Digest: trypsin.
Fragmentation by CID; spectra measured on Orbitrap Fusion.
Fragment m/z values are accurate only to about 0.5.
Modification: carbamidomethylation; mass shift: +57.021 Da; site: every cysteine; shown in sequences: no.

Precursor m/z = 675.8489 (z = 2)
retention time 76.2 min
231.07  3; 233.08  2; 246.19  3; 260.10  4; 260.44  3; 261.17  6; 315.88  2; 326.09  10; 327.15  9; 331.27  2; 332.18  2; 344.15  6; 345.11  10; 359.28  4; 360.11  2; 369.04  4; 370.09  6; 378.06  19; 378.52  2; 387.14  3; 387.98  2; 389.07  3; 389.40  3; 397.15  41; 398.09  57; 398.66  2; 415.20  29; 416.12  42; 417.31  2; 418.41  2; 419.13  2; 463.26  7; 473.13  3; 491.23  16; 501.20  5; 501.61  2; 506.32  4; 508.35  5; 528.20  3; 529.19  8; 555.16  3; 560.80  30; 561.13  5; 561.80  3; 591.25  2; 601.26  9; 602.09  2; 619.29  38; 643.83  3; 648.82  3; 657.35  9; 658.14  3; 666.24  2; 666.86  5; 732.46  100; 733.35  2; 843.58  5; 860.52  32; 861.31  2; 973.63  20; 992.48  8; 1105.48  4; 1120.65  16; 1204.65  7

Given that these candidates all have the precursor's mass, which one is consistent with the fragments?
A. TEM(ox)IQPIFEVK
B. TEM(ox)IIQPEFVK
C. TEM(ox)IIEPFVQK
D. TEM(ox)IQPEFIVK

D, that is, TEM(ox)IQPEFIVK. Compare the matched b and y ions: 12 for A, 12 for B, 9 for C and 15 for D.

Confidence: 0.99
Fragment ions: 732.46 -> y6, 619.29 -> b5, 860.52 -> y7, 560.80 -> y9^2, 973.63 -> y8, 378.06 -> b3, 1120.65 -> y9, 491.23 -> b4, 601.26 -> b5-18, 992.48 -> b8, 1204.65 -> b10, 463.26 -> a4, 666.86 -> p-18^2, 843.58 -> y7-17, 359.28 -> y3, 506.32 -> y4, 1105.48 -> b9, 231.07 -> b2, 246.19 -> y2, 733.35 -> y6+i, 602.09 -> b5-18+i